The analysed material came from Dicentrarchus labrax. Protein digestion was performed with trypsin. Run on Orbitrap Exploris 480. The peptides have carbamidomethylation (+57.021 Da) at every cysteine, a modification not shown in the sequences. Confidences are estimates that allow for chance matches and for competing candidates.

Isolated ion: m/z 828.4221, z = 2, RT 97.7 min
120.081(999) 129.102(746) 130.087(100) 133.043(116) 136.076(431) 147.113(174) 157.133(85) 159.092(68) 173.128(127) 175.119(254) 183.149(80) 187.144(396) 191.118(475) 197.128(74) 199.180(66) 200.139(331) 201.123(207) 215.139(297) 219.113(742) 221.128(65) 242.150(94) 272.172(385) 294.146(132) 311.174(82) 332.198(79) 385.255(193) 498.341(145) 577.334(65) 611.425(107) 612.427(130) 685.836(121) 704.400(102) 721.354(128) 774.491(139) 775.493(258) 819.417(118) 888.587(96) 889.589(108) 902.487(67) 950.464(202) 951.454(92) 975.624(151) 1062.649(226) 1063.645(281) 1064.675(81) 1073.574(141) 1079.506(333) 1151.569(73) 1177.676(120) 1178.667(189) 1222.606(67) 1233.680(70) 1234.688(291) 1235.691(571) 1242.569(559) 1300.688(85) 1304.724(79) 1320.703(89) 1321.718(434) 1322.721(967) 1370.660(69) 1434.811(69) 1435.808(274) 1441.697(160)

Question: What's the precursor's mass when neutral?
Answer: Applying (m/z − 1.00728) × 2 yields 1654.830 Da.

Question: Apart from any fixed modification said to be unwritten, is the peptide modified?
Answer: No, none to report.

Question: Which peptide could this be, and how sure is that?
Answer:
1. TIAKYEMDTVLSER: 99%

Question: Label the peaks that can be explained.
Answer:
136.076 → immonium Y
175.119 → y1
187.144 → a2
197.128 → b2-H2O
215.139 → b2
577.334 → b5
685.836 → y11(2+)
704.400 → y6
721.354 → y12(2+)
819.417 → y7
950.464 → y8
1079.506 → y9
1242.569 → y10
1370.660 → y11
1441.697 → y12

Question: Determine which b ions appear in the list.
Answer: b2 and b5.

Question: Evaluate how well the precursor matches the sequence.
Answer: The deviation from the calculated m/z of 828.4191 is +3.6 ppm.